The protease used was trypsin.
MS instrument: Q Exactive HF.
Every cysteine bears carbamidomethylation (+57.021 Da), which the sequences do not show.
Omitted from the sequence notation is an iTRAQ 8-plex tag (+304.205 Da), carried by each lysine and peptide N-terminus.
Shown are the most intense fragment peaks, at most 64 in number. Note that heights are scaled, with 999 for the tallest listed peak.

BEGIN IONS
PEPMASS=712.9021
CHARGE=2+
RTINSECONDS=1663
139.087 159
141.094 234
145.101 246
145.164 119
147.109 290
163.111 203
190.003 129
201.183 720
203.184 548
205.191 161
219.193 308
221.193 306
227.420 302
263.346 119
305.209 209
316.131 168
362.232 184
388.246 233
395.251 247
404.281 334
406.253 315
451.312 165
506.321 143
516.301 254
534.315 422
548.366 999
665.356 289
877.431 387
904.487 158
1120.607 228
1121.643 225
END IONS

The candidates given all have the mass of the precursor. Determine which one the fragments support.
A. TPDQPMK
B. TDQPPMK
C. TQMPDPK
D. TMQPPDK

Answer: C (TQMPDPK).

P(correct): 0.95
Peak identities: 305.209 (tag ion), 406.253 (b(1)), 451.312 (y(1)), 506.321 (a(2)), 516.301 (b(2)-18), 534.315 (b(2)), 548.366 (y(2)), 665.356 (b(3)), 877.431 (b(5))